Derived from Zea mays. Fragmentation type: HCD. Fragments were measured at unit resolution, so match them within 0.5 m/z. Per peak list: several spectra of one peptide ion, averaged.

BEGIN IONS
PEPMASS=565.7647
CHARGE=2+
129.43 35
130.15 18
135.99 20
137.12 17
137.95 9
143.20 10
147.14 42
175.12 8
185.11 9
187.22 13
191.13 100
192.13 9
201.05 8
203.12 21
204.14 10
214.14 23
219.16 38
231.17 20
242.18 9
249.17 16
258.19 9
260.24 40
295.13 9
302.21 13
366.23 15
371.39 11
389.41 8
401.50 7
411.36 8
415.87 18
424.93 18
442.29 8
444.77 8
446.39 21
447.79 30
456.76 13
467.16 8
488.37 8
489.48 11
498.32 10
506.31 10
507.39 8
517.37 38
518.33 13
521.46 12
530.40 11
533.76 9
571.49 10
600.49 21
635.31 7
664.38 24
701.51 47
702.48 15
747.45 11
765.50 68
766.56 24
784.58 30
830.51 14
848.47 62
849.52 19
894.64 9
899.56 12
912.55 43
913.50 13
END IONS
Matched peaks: 191.13 = a2 | 765.50 = y7 | 912.55 = y8 | 147.14 = y1 | 260.24 = y2 | 517.37 = y5 | 219.16 = b2 | 664.38 = y6 | 766.56 = y7 13C | 446.39 = y4 | 130.15 = y1-NH3 | 366.23 = b3 | 456.76 = y8++ | 913.50 = y8 13C | 518.33 = y5 13C | 747.45 = y7-H2O | 530.40 = y9++ | 467.16 = b4 | 389.41 = y3
What it could be:
* AFM(+15.99)TM(+15.99)AGEIK | confident, 99%
Formula: C48H79N11O16S2
Theoretical neutral mass: 1129.5148 Da
Matched intensity: 44%
Residues whose order the peaks leave open: none